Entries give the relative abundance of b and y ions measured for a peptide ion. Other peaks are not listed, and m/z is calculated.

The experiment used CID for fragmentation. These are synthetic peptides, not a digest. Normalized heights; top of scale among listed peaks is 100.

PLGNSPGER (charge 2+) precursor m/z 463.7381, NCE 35
175.119	7	y1
211.144	17	b2
268.166	5	b3
361.183	2	y3
382.208	8	b4
415.212	6	y8^2
458.236	41	y4
469.241	2	b5
545.268	16	y5
659.311	8	y6
716.332	100	y7
752.357	5	b8
829.416	14	y8

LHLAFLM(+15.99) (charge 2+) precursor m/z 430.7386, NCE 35
166.053	53	y1
251.150	15	b2
279.137	45	y2
348.216	1	b6^2
364.234	11	b3
435.271	2	b4
497.243	6	y4
582.340	45	b5
610.327	14	y5
695.424	100	b6

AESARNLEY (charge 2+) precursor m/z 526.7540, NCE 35
182.081	32	y1
201.087	11	b2
288.119	2	b3
311.124	8	y2
371.696	5	b7^2
424.208	1	y3
426.714	24	y7^2
436.217	73	b8^2
515.257	5	b5
538.251	1	y4
629.300	3	b6
694.352	4	y5
742.384	35	b7
765.389	4	y6
852.421	29	y7
871.427	100	b8

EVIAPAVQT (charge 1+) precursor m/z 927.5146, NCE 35
347.193	1	y3
413.239	4	b4
515.282	100	y5
581.329	7	b6
680.398	60	b7
808.456	41	b8

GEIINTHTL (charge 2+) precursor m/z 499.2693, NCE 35
187.071	21	b2
233.150	5	y2
300.155	57	b3
370.208	10	y3
406.237	67	y7^2
413.239	45	b4
433.722	9	b8^2
471.256	25	y4
527.282	9	b5
585.299	100	y5
628.330	5	b6
698.383	87	y6
765.389	7	b7
811.467	40	y7
866.437	7	b8

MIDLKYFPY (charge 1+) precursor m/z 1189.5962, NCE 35
360.159	4	b3
473.243	5	b4
601.338	6	b5
717.361	3	y5
764.401	24	b6
830.445	6	y6
911.470	100	b7
945.472	1	y7
1008.522	7	b8

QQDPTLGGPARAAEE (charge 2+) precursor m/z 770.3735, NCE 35
257.124	5	b2
277.103	7	y2
348.140	5	y3
372.151	7	b3
419.177	7	y4
536.275	7	y11^2
575.278	20	y5
584.801	27	y12^2
596.807	9	b12^2
632.326	23	b13^2
642.315	7	y13^2
683.336	18	b6
696.847	59	b14^2
706.344	5	y14^2
740.357	7	b7
743.368	23	y7
797.379	5	b8
800.390	32	y8
857.411	100	y9
965.469	5	b10
970.495	20	y10
1071.543	2	y11
1121.570	7	b11
1168.596	64	y12
1192.607	2	b12
1263.644	7	b13
1283.623	23	y13

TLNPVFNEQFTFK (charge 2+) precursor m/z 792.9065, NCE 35
294.181	3	y2
329.182	4	b3
395.229	4	y3
525.303	4	b5
542.297	6	y4
580.293	2	y9^2
628.819	27	y10^2
670.356	5	y5
672.372	7	b6
685.841	100	y11^2
799.398	2	y6
913.441	17	y7
915.457	3	b8
1043.516	3	b9
1060.510	23	y8
1159.578	3	y9
1190.584	3	b10
1256.631	70	y10
1291.632	5	b11
1370.674	9	y11
1438.700	2	b12